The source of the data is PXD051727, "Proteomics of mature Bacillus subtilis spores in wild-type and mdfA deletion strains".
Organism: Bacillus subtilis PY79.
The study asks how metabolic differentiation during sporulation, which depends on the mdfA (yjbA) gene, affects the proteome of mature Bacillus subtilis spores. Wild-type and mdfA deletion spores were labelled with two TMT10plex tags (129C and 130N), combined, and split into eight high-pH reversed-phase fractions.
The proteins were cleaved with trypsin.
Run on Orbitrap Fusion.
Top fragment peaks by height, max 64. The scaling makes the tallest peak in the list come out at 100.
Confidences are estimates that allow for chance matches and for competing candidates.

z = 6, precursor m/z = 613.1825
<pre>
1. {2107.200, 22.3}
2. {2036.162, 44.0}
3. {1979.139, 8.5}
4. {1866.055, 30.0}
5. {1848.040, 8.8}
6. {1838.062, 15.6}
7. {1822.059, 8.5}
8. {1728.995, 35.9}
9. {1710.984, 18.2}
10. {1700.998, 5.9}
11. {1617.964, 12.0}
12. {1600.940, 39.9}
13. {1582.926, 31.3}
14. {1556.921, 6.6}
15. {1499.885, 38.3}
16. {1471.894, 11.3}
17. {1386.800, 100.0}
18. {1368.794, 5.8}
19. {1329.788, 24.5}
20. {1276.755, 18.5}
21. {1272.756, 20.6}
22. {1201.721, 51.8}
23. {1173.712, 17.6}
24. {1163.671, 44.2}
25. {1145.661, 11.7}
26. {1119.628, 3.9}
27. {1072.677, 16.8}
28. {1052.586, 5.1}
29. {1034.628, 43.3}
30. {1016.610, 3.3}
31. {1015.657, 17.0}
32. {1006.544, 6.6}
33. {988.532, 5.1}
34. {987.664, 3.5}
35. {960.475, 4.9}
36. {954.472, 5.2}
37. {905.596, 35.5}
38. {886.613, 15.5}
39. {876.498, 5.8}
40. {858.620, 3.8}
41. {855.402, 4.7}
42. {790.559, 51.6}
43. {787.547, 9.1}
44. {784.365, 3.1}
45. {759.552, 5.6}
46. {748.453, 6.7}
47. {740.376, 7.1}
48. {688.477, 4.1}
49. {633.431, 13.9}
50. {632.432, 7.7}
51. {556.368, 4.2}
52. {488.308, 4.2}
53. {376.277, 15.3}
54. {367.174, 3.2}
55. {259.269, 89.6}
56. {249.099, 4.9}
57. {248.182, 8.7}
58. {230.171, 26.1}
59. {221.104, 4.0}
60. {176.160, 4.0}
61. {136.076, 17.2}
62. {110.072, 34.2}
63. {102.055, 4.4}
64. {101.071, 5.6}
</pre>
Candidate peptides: {"[TMT6plex]-TK[TMT6plex]VVEGEAGGITQHIGAYQIEEN[Deamidated]GK[TMT6plex]K[TMT6plex]": "99%"}
Mods: a TMT 6/10/11-plex tag on the N-terminus, a TMT 6/10/11-plex tag on K2, deamidation on N23, a TMT 6/10/11-plex tag on K25 and a TMT 6/10/11-plex tag on K26; Calculated monoisotopic mass: 3673.0498 Da; Precursor mass error: +0.4 ppm; Matched intensity: 76%; Backbone bonds with an ion: 21 of 25; Taxon: Bacillus subtilis; Residues whose order the peaks leave open: T1-K2, Y18-Q19, E22-N23, G24-K25
Fragment assignments: 101.07 is Q immonium, 102.06 is E immonium, 110.07 is H immonium, 136.08 is Y immonium, 230.17 is intact tag, 367.17 is int. TQH, 376.28 is y1, 688.48 is b2, 759.55 is a3, 787.55 is b3, 790.56 is y3, 858.62 is a4, 886.61 is b4, 987.66 is a5, 1015.66 is b5, 1016.61 is y5-H2O, 1034.63 is y5, 1072.68 is b6, 1145.66 is y6-H2O, 1163.67 is y6, 1201.72 is b7, 1272.76 is b8, 1276.76 is y7, 1329.79 is b9, 1368.79 is b10-H2O, 1386.80 is b10, 1471.89 is a11, 1499.89 is b11, 1582.93 is b12-H2O, 1600.94 is b12, 1701.00 is a13, 1710.98 is b13-H2O, 1729.00 is b13, 1838.06 is a14, 1848.04 is b14-H2O, 1866.06 is b14, 1979.14 is b15, 2036.16 is b16, 2107.20 is b17